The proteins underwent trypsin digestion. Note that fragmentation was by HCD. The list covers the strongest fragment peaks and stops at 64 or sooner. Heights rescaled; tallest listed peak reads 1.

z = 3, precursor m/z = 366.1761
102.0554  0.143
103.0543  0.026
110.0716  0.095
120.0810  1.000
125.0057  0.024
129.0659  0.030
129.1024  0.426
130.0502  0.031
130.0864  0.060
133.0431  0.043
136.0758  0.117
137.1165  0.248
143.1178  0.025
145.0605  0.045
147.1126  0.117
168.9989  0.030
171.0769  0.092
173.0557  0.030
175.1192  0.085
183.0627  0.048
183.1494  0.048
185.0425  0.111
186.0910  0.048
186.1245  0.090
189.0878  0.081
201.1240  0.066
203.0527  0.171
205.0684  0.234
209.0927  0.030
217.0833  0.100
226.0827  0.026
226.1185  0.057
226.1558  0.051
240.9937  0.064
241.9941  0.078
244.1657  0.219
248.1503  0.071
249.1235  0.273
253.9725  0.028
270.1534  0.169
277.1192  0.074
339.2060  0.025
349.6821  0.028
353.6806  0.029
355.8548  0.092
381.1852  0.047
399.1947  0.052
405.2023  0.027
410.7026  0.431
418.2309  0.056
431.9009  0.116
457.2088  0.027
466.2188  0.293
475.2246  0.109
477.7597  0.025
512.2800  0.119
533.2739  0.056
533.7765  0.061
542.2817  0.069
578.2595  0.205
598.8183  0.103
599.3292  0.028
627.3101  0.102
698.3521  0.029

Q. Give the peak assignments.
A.
mz,ion
147.1126,y1+
244.1657,y2+
418.2309,y4+
578.2595,y5+
353.6806,y6++
410.7026,y8++
475.2246,y9++
277.1192,b2+
129.1024,y1-H2O+
130.0864,y1-NH3+
226.1558,y2-H2O+
466.2188,y9-H2O++
249.1235,a2+
186.1245,internal GK
102.0554,immonium E
120.0810,immonium F
133.0431,immonium C(cam)

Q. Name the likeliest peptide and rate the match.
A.
1. FEGGKC[Carbamidomethyl]SSPK (99%)

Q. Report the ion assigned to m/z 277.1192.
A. m/z 277.1192: b2+, the first 2 residues (FE), charge 1+.

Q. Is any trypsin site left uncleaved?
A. No cut occurred after K5, so the count is 1.

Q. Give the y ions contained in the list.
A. y1, y2, y4, y5, y6, y8 and y9.

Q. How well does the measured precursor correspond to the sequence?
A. Referenced to the computed m/z of 366.1746, the error is +4.2 ppm.